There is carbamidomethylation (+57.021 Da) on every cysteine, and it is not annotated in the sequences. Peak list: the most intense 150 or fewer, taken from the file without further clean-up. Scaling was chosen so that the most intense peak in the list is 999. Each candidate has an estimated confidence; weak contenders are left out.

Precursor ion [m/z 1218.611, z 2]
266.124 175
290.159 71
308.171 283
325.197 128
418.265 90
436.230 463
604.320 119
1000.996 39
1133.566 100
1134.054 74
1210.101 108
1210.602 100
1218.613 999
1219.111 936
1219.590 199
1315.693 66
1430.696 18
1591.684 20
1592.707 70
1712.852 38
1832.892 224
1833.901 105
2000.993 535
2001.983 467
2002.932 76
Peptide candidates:
#1 GIHQPAPSFADQAGGNDLLETGIK	good
Modifications: none
Organism: Pseudomonas putida
Stretches of unproven order: G1-I2, P5-A6, P7-A10, Q12-E20, T21-K24
Fragment ions: 266.124 int. HQ, 290.159 b3-H2O, 308.171 b3, 418.265 y4, 436.230 b4, 604.320 b6, 1000.996 y20²⁺, 1133.566 y22²⁺, 1210.101 precursor-NH3²⁺, 1210.602 precursor-NH3²⁺ M+1, 1218.613 precursor²⁺, 1219.111 precursor²⁺ M+1, 1315.693 y13, 1430.696 y14, 1832.892 y18, 1833.901 y18 M+1, 2000.993 y20, 2001.983 y20 M+1

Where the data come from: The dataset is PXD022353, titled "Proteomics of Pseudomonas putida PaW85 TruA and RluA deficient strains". Organism of origin: Pseudomonas putida KT2440. Conditions of this sample: strain: PaW85 (KT2440 isogenic); material: whole cells; genotype: truA deletion; medium: M9 glucose + casamino acids; time: mid-log phase. Cleaved with trypsin. Data acquired on LTQ Orbitrap XL.